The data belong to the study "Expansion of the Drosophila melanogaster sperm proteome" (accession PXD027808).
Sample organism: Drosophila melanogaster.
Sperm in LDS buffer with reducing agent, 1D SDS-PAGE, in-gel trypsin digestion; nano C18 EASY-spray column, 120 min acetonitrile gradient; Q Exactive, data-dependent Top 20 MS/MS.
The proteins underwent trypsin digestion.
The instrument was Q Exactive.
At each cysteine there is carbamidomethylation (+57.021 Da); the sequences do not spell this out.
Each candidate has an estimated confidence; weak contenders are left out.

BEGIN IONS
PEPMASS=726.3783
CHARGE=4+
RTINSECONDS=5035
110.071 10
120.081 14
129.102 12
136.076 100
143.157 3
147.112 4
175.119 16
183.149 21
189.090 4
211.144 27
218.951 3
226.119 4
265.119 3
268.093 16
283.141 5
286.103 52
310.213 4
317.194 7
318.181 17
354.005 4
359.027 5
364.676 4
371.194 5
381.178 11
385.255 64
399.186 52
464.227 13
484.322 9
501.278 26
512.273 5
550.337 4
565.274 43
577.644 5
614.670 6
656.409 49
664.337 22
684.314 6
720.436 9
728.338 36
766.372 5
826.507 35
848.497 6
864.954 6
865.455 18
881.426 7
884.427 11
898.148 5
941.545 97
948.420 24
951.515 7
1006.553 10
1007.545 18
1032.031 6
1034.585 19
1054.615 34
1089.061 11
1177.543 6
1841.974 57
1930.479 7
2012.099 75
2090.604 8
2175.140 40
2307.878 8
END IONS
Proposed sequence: LPLVNKPDVFGLHPNAEIGYYTM[Oxidation]AAR
Reliability: 90%
Not ruled out: nothing close
Mods: oxidation on M23 | Calculated monoisotopic mass: 2901.4847 Da | Cleavages seen: 9 of 25 | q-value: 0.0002
Ions assigned: {"175.12": "y1", "317.19": "y3", "464.23": "y4", "565.27": "y5", "283.14": "y5²⁺", "728.34": "y6", "364.68": "y6²⁺", "948.42": "y8", "211.14": "b2", "1841.97": "b17", "614.67": "b17³⁺", "2012.10": "b19", "1006.55": "b19²⁺", "2175.14": "b20", "501.28": "y5-CH4SO", "664.34": "y6-CH4SO", "884.43": "y8-CH4SO", "881.43": "y16-H2O²⁺", "183.15": "a2", "265.12": "int. YT", "310.21": "int. PLV", "318.18": "int. FGL", "371.19": "int. AEIG", "110.07": "H immonium", "120.08": "F immonium", "136.08": "Y immonium"}